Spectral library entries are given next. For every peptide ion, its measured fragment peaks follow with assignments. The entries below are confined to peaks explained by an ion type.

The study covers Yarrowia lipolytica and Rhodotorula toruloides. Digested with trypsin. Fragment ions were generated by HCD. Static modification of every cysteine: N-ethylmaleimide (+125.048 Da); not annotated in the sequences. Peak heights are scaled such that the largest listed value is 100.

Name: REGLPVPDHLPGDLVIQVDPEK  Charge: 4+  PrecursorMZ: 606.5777
147.111	3 y1
242.148	6 internal IQ
270.107	7 internal PGD
349.178	4 y6-H2O^2
355.197	5 y3-H2O
373.206	24 y3
383.191	7 internal LPGD
414.724	8 y7^2
456.254	9 b4
482.260	4 internal PGDLV
488.233	10 y4
501.260	10 b9^2
557.802	16 b10^2
587.301	19 y5
652.373	8 b6
692.352	69 b13^2
697.352	5 y6-H2O
698.333	13 y6-NH3
715.360	28 y6
739.895	3 b14-H2O^2
748.894	100 b14^2
798.428	58 b15^2
828.443	36 y7
854.972	6 b16^2
864.448	4 b8
919.002	3 b17^2
927.510	3 y8
1001.507	3 b9
1114.597	27 b10
Estimated confidence: 99%

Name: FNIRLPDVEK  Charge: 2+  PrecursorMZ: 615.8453
120.080	16 imm(F)
129.102	24 y1-H2O
130.086	18 y1-NH3
147.112	47 y1
258.145	17 y2-H2O
262.119	8 b2
276.156	18 y2
375.224	28 y3
428.738	4 b7^2
441.198	7 internal PDVE
531.310	9 b4
542.315	5 y9^2
587.310	12 y5
607.339	5 p-NH3^2
644.384	9 b5
700.395	5 y6
856.477	100 b7
955.545	44 b8
1056.597	13 a9
1084.590	62 b9
Estimated confidence: 99%